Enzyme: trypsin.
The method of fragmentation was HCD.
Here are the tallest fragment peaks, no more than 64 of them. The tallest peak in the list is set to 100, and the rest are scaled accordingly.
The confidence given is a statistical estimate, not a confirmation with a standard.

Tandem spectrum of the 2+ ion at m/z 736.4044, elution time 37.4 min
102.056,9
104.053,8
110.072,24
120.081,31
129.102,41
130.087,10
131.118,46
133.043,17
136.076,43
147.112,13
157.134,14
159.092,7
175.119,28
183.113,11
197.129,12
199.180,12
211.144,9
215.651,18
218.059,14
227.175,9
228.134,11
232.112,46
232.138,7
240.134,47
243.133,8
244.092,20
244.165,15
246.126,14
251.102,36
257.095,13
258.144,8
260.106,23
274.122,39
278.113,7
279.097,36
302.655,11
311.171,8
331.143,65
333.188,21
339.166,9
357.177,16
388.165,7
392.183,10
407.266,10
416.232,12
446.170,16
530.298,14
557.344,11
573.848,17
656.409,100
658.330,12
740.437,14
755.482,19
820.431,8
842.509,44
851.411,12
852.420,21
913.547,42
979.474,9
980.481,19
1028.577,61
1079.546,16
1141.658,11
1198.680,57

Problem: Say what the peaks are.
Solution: 175.119 -> y1+ | 232.138 -> y2+ | 333.188 -> y3+ | 656.409 -> y6+ | 755.482 -> y7+ | 842.509 -> y8+ | 913.547 -> y9+ | 1028.577 -> y10+ | 1141.658 -> y11+ | 1198.680 -> y12+ | 274.122 -> b2+ | 331.143 -> b3+ | 246.126 -> a2+ | 240.134 -> int. ASV-H2O | 258.144 -> int. ASV | 357.177 -> int. GLDA | 446.170 -> int. C[Carbamidomethyl]GLD | 133.043 -> Imm-C(cam)

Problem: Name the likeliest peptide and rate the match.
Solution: LC[Carbamidomethyl]GLDASVPLITGR
Reliability: 0.99
Competing matches: none

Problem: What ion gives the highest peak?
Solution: The signal at m/z 656.409 corresponds to y6+, namely the last 6 residues (PLITGR), charge 1+.

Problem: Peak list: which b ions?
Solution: b2 and b3.